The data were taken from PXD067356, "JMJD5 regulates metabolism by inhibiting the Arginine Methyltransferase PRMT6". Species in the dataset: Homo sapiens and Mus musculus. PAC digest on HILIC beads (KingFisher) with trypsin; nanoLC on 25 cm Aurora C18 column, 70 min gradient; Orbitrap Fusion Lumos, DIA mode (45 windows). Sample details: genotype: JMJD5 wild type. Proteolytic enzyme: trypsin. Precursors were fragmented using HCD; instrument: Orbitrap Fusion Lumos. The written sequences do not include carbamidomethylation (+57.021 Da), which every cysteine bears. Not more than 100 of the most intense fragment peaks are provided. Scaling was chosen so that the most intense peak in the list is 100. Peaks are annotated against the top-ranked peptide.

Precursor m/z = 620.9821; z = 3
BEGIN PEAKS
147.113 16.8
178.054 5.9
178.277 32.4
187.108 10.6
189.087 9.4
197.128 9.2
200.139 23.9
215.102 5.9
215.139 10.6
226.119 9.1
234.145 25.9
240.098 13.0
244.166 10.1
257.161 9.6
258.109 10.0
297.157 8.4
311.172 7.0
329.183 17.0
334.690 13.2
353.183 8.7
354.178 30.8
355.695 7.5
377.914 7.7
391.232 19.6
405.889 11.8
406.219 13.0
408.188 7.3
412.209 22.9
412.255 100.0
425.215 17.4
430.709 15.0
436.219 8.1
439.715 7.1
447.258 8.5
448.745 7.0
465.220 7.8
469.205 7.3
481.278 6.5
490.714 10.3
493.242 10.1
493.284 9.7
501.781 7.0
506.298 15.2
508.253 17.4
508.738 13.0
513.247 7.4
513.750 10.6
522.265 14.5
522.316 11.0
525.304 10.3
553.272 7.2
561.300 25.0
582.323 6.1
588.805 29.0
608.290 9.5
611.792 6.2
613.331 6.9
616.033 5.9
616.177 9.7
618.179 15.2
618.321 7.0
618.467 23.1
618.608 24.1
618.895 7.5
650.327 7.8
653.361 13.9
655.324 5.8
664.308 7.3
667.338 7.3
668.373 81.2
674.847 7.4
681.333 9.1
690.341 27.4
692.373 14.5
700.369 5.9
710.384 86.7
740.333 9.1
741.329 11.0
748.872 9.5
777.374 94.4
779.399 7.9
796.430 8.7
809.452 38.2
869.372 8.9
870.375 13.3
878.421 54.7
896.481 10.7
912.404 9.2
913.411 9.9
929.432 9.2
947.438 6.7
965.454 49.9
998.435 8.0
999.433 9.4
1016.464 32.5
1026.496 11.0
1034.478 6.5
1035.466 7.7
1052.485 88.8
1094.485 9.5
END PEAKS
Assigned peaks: 147.113 is y1 | 234.145 is y2 | 447.258 is y4 | 561.300 is y5 | 690.341 is y6 | 777.374 is y7 | 878.421 is y8 | 439.715 is y8^2+ | 965.454 is y9 | 1052.485 is y10 | 200.139 is b2 | 329.183 is b3 | 525.304 is b5 | 582.323 is b6 | 653.361 is b7 | 710.384 is b8 | 355.695 is b8^2+ | 809.452 is b9 | 896.481 is b10 | 448.745 is b10^2+ | 430.709 is y8-18^2+ | 947.438 is y9-18 | 1034.478 is y10-18 | 1035.466 is y10-17 | 311.172 is b3-18 | 692.373 is b8-18 | 187.108 is int. VS | 189.087 is int. ST | 197.128 is int. PV | 481.278 is int. PVGAGV
Assignment: AKEPVGAGVSSTSENNVSK, confident
Modifications: none
Chemical formula: C76H129N23O31
Monoisotopic mass: 1859.9225 Da
Mass error: +1.1 ppm
Backbone bonds with an ion: 15 of 18
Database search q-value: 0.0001
Protein match: Isoform 3 of Kinesin-like protein KIF1B (KIF1B, O60333-3)
Position in protein: 874-892
Species: Homo sapiens
Order not fixed by the main ion series: A1-K2, P4-V5, N16-V17